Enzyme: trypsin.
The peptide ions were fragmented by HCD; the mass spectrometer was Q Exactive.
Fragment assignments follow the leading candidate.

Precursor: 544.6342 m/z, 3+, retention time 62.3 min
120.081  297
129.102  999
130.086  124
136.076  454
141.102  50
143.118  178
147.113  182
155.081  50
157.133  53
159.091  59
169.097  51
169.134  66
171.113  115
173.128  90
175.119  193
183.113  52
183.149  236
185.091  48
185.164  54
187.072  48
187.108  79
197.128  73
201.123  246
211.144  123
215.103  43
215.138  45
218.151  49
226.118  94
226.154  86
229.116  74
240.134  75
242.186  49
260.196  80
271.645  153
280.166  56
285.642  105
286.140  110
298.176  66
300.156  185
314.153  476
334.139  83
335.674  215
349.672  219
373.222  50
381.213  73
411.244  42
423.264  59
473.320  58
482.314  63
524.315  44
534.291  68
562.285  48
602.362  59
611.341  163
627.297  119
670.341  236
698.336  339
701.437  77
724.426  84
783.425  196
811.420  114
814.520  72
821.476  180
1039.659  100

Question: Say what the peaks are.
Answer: y1+ 147.113, y2+ 260.196, y3+ 423.264, y5+ 611.341, y6+ 724.426, y7+ 821.476, y7++ 411.244, b4++ 285.642, b5+ 627.297, b5++ 314.153, b6+ 698.336, b6++ 349.672, b7+ 811.420, y1-H2O+ 129.102, y1-NH3+ 130.086, y2-H2O+ 242.186, a6+ 670.341, a7+ 783.425, internal-PLS-H2O 280.166, internal-PLS 298.176, internal-PLSTY 562.285, immonium F 120.081, immonium Y 136.076

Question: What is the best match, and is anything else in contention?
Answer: FREHGAIPLSTYLK
Assignment confidence: 0.99

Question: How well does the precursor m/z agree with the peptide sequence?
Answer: -1.4 ppm, based on a calculated m/z of 544.6350.

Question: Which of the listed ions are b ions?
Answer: b4, b5, b6 and b7.

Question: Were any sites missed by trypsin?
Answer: It contains 1, located after R2.